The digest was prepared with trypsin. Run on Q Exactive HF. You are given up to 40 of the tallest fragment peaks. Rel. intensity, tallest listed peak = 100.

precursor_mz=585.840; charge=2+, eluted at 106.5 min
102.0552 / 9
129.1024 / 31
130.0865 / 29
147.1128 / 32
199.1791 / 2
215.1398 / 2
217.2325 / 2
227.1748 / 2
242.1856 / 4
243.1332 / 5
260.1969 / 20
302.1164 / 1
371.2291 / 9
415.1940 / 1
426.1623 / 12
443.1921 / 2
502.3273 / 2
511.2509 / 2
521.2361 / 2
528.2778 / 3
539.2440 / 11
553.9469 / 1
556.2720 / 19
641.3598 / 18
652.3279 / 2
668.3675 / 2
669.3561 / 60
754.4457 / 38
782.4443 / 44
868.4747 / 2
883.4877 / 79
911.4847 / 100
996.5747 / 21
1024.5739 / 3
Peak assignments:
b8	911.4847
a8	883.4877
b6	669.3561
b7	782.4443
a7	754.4457
y1	147.1128
y1-H2O	129.1024
y1-NH3	130.0865
a9	996.5747
y2	260.1969
b5	556.2720
a6	641.3598
b5-NH3	539.2440
immonium E	102.0552
y3-H2O	371.2291
int LE	243.1332
y2-H2O	242.1856
b9	1024.5739
a5	528.2778
b6-NH3	652.3279
int LL-CO	199.1791
int LL	227.1748
y4	502.3273
int LE-CO	215.1398
Call: (+42.01)-GEAQKLLELK
Estimated confidence: 0.90
Molecular formula: C52H91N13O17
Theoretical neutral mass: 1169.6656 Da
Precursor neutral mass: 1169.665 Da